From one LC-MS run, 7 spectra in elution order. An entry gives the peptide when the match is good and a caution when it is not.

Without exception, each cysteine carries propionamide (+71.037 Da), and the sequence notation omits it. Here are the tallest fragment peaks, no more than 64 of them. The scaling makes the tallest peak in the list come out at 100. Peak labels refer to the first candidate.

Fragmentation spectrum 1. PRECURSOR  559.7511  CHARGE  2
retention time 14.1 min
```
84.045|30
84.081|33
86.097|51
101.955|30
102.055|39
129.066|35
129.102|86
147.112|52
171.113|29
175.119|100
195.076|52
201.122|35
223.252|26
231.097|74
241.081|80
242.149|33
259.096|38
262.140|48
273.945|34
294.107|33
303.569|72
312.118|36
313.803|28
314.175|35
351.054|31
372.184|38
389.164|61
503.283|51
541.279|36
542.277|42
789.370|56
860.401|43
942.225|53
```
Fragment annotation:
* 84.045 = immonium E-H2O
* 84.081 = immonium K-NH3
* 86.097 = immonium L/I
* 102.055 = a1
* 129.102 = y1-H2O
* 147.112 = y1
* 231.097 = a2
* 241.081 = b2-H2O
* 259.096 = b2
* 262.140 = y2
* 312.118 = b3-H2O
* 372.184 = y3-H2O
* 503.283 = y4
* 789.370 = y7
* 860.401 = y8
Proposed sequence: EEAGNDIQDK
Certainty: 0.90
Error: -1.0 ppm; Intensity explained: 50%; Protein match: TBC1 domain family member 9B (TBC1D9B, A7MBG5); Protein's organism: Bos taurus; Order not fixed by the main ion series: G4-D6, I7-Q8

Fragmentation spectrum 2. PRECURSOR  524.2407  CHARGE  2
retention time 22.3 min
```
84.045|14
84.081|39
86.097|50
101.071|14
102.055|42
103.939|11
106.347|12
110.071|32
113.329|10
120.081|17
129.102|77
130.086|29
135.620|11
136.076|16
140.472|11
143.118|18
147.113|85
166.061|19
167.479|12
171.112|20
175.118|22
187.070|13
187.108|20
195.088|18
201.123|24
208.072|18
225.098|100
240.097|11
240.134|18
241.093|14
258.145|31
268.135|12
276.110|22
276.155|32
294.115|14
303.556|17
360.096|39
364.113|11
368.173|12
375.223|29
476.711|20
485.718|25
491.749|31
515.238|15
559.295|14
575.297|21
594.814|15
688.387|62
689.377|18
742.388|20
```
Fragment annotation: none
Proposed sequence: no confident match

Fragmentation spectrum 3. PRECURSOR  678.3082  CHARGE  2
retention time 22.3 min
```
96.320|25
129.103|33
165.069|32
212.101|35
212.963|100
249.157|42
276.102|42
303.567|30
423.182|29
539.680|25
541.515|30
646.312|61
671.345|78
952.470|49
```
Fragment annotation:
* 129.103 = y1-H2O
* 276.102 = b2
* 646.312 = p-CH4SO++
* 952.470 = y7
Proposed sequence: TCQEM(+15.99)EMLRK
Certainty: 0.40
Could also be: TCQEMEM(+15.99)LRK [0.20]

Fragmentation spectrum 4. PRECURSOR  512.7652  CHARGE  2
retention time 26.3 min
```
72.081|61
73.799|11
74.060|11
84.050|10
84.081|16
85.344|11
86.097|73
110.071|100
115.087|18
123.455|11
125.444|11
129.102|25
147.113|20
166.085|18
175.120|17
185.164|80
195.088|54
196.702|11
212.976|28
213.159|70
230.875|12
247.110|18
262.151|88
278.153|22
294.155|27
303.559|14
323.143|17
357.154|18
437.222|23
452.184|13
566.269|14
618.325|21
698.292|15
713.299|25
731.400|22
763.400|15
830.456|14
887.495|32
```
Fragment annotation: none
Proposed sequence: unknown

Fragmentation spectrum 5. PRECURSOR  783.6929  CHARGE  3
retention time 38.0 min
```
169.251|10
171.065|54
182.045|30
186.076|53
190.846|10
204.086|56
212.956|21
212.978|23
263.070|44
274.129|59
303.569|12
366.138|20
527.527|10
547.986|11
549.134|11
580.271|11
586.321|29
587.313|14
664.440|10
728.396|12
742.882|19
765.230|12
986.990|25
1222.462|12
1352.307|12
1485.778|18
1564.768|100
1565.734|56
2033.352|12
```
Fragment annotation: none
Proposed sequence: unidentified

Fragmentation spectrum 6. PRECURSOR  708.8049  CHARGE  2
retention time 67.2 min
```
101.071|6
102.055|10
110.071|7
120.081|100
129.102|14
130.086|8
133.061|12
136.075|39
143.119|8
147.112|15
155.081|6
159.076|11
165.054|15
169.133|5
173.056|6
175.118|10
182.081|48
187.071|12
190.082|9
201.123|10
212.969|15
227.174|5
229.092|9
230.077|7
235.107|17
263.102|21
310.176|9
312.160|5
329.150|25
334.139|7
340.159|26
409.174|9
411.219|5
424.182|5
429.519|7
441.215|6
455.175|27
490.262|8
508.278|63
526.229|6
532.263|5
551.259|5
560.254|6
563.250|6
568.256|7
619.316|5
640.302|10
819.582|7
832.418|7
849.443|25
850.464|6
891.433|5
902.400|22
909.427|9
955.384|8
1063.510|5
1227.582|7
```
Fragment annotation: none
Proposed sequence: no confident match

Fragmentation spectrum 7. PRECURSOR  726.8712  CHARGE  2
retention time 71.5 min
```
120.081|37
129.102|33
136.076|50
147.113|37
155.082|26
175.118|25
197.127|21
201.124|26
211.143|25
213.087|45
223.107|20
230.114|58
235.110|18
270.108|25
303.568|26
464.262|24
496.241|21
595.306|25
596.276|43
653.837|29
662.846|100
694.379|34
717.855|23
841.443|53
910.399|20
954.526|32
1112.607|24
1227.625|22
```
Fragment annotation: none
Proposed sequence: not identified

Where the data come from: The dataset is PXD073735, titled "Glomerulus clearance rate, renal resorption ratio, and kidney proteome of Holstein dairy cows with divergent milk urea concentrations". The origin of the sample is Bos taurus. The digestion used trypsin. Which instrument? Q Exactive HF.